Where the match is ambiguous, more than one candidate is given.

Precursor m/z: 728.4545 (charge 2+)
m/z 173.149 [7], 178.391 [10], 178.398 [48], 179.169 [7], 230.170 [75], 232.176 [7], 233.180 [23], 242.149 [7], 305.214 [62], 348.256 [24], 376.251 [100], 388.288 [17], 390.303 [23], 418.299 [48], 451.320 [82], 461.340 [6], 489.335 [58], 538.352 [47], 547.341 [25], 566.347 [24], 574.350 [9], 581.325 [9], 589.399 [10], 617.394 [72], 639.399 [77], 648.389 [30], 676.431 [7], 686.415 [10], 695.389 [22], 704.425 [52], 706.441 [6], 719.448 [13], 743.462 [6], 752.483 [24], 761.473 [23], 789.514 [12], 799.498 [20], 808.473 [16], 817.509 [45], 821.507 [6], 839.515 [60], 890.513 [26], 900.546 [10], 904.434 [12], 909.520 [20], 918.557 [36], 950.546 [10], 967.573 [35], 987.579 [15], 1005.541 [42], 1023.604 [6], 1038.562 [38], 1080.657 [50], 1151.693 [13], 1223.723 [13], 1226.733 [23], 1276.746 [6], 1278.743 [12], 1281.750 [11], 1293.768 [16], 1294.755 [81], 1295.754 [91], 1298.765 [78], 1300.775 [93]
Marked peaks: 451.320 = y1 | 538.352 = y2 | 639.399 = y3 | 752.483 = y4 | 839.515 = y5 | 967.573 = y6 | 1080.657 = y7 | 376.251 = b1 | 489.335 = b2 | 617.394 = b3 | 704.425 = b4 | 817.509 = b5 | 918.557 = b6 | 821.507 = y5-H2O | 950.546 = y6-NH3 | 686.415 = b4-H2O | 799.498 = b5-H2O | 900.546 = b6-H2O | 987.579 = b7-H2O | 348.256 = a1 | 461.340 = a2 | 589.399 = a3 | 676.431 = a4 | 789.514 = a5 | 719.448 = precursor-H2O 2+ | 242.149 = int. LQ | 305.214 = tag ion
First choice: (tmtpro)-ALQSLTSK(tmtpro)
Match confidence: 0.99
Other possibilities: n/a
Modified residues: a TMTpro tag on the N-terminus and a TMTpro tag on K8 | Monoisotopic mass: 1454.8954 Da | Intensity explained: 48% | Bond coverage: 7 of 7 | Observed mass: 1454.894 Da | Residues whose order the peaks leave open: none
Apparently also in the isolation window: (tmtpro)-IETLEDK(tmtpro), charge 2, m/z 728.43; its peaks: 547.341 = b2 | 566.347 = y2 | 648.389 = b3 | 695.389 = y3 | 761.473 = b4 | 808.473 = y4 | 890.513 = b5 | 909.520 = y5 | 1005.541 = b6 | 1038.562 = y6

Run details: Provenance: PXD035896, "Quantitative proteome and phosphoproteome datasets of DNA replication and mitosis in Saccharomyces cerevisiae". Biological source: Saccharomyces cerevisiae. Recorded for this sample: strain: W303; material: cells; genotype: wild type; medium: YEPD (yeast extract, peptone, glucose); method: TMT isobaric labelling. Digested with trypsin. Peptides were fragmented with HCD.